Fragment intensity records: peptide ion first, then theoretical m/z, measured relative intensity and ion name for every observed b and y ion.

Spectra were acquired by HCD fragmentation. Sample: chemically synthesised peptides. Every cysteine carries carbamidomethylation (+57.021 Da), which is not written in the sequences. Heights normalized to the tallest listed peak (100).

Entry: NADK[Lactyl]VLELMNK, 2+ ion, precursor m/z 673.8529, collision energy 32
147.113 44 y1
186.087 82 b2
261.156 65 y2
301.114 17 b3
392.196 40 y3
501.230 37 b4
505.280 44 y4
581.313 6 y9²⁺
600.299 25 b5
616.831 3 y10²⁺
634.323 47 y5
713.383 4 b6
747.407 100 y6
842.425 5 b7
846.475 99 y7
1046.591 27 y8
1161.618 50 y9
1232.656 1 y10

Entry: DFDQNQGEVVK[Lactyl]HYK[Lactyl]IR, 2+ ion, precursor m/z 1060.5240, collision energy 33
175.119 72 y1
288.203 25 y2
651.382 42 y4
788.441 57 y5
871.963 17 y13²⁺
988.557 47 y6
1087.626 47 y7
1186.694 56 y8
1372.758 100 y10
1500.817 25 y11
1614.860 21 y12

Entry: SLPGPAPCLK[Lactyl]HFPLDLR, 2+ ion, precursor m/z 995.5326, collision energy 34
175.119 24 y1
201.123 5 b2
288.203 100 y2
298.176 3 b3
403.230 3 y3
613.367 31 y5
760.435 18 y6
780.371 2 b8
846.948 9 y14²⁺
897.494 25 y7
1097.610 12 y8
1210.694 7 y9

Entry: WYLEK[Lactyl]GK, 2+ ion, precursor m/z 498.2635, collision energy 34
147.113 88 y1
204.134 32 y2
350.150 15 b2
404.250 65 y3
405.224 10 y6²⁺
533.293 42 y4
646.377 100 y5
809.440 60 y6

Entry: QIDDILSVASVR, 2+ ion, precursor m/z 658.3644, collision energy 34
175.119 21 y1
242.150 9 b2
274.187 3 y2
357.177 3 b3
361.219 10 y3
432.257 21 y4
472.204 8 b4
531.325 20 y5
585.288 2 b5
618.357 81 y6
731.441 100 y7
844.525 34 y8
955.509 1 b9
959.552 25 y9
1074.579 98 y10
1187.663 8 y11

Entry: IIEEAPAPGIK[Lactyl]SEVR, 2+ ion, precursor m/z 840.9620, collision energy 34
175.119 4 y1
227.175 13 b2
274.187 5 y2
356.218 7 b3
479.272 18 y8²⁺
485.261 6 b4
490.262 3 y4
556.298 2 b5
563.317 3 y10²⁺
690.378 4 y5
860.484 3 y7
957.536 31 y8
1028.573 4 y9
1125.626 100 y10
1196.663 12 y11
1325.706 5 y12
1454.749 8 y13

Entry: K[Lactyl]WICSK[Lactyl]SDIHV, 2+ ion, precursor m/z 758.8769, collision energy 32
255.145 51 y2
368.229 14 y3
387.203 100 b2
474.236 1 b6²⁺
483.256 10 y4
500.287 42 b3
570.288 20 y5
631.808 6 b9²⁺
660.317 6 b4
770.404 10 y6
857.436 29 y7
1017.467 3 y8
1316.630 2 y10